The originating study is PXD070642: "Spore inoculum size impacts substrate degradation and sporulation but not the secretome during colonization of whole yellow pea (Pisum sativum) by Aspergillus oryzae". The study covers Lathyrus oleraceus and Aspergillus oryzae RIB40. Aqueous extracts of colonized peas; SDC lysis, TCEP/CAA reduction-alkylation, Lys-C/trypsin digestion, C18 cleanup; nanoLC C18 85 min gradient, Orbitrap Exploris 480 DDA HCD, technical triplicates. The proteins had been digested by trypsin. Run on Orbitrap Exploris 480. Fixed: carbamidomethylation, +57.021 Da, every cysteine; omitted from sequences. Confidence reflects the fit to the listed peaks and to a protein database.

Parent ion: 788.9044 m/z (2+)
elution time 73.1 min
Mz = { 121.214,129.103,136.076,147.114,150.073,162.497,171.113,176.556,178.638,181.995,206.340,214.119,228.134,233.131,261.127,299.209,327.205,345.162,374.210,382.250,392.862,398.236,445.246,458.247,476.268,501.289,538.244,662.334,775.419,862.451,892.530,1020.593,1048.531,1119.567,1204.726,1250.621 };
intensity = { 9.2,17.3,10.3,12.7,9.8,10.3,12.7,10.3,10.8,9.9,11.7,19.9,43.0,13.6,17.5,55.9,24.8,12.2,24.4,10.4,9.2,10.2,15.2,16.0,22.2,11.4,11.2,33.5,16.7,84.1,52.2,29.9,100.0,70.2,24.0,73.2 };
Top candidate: LGGVMAWSLGEDTLK, probability 99%
Chemical formula: C70H113N17O22S
Calculated monoisotopic mass: 1575.7967 Da
Precursor mass error: -1.5 ppm
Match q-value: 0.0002
From protein: chitinase (AO090020000207, Q2U4T9)
Protein positions: 402-416
Protein's organism: Aspergillus oryzae
Observed mass: 1575.794 Da
Order not shown by the fragments: L1-G2, G10-E11, D12-L14
Fragment assignments:
y1-H2O+ 129.103
y1+ 147.114
b2+ 171.113
GGV internal 214.119
b3+ 228.134
a4+ 299.209
b4+ 327.205
b5+ 458.247
y4+ 476.268
y6+ 662.334
y7+ 775.419
y8+ 862.451
y9+ 1048.531
y10+ 1119.567
y11+ 1250.621